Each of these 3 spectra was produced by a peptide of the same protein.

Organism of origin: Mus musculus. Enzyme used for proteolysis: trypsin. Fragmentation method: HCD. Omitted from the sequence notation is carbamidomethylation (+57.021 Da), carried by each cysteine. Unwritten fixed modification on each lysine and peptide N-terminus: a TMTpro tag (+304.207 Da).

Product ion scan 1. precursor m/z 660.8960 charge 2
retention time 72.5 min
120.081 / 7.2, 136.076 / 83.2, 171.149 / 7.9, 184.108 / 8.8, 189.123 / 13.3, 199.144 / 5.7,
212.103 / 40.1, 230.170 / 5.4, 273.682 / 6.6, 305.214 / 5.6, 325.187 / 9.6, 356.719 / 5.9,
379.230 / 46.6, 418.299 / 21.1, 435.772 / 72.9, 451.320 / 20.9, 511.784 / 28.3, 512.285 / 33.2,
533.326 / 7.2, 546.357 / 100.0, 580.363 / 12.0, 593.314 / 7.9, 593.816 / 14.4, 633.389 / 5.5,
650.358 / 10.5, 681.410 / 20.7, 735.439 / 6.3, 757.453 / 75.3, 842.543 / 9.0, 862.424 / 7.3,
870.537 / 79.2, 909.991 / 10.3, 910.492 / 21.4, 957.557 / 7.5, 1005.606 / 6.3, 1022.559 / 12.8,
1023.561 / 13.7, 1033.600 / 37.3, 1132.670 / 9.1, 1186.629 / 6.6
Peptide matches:
1. LQPNLYVVA | 0.99
Fragment ions:
  189.123 y2
  418.299 b1
  546.357 b2
  757.453 b4
  870.537 b5
  1033.600 b6
  1132.670 b7
  842.543 a5
  1005.606 a6
  171.149 VV-28 internal
  184.108 PN-28 internal
  199.144 VV internal
  212.103 PN internal
  325.187 PNL internal
  136.076 Imm-Y
  305.214 cleaved tag

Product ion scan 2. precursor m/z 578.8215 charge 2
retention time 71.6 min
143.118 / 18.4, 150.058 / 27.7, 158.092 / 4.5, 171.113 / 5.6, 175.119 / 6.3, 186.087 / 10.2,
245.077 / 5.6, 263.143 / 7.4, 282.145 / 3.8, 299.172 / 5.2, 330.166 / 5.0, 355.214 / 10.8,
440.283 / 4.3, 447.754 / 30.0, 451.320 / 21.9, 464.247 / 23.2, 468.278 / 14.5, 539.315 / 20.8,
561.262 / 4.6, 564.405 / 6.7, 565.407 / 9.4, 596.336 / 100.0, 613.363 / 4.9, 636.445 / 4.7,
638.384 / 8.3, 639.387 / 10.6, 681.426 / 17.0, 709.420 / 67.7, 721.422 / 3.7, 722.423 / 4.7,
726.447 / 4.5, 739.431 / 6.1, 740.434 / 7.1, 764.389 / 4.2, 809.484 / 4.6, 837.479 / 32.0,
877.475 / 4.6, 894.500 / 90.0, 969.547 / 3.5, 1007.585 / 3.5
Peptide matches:
1. YAGLQGLM | 0.99
Fragment ions:
  150.058 y1
  263.143 y2
  468.278 b1
  539.315 b2
  596.336 b3
  709.420 b4
  837.479 b5
  894.500 b6
  1007.585 b7
  877.475 b6-17
  440.283 a1
  681.426 a4
  809.484 a5
  143.118 GL-28 internal
  158.092 QG-28 internal
  171.113 GL internal
  186.087 QG internal
  299.172 GLQ internal

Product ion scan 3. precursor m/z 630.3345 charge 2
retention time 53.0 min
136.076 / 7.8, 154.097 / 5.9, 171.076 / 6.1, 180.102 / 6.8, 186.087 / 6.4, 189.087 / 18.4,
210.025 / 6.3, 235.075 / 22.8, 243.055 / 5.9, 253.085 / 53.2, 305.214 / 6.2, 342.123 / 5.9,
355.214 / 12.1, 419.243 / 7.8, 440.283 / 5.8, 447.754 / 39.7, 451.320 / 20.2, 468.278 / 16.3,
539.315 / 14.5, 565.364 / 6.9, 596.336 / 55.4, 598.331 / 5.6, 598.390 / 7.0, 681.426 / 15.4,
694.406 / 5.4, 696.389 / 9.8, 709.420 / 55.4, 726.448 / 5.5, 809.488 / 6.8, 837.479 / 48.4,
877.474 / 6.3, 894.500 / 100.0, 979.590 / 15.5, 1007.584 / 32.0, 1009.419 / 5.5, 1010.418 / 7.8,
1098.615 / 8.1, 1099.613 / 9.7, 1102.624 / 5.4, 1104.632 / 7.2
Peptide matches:
1. YAGLQGLM[Oxidation]S | 0.99
Fragment ions:
  253.085 y2
  468.278 b1
  539.315 b2
  596.336 b3
  709.420 b4
  837.479 b5
  894.500 b6
  1007.584 b7
  189.087 y2-64
  235.075 y2-18
  877.474 b6-17
  440.283 a1
  681.426 a4
  809.488 a5
  979.590 a7
  598.331 precursor-64^2+
  186.087 QG internal
  136.076 Imm-Y
  305.214 cleaved tag

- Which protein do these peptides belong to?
  Glycogen debranching enzyme (Agl, F8VPN4).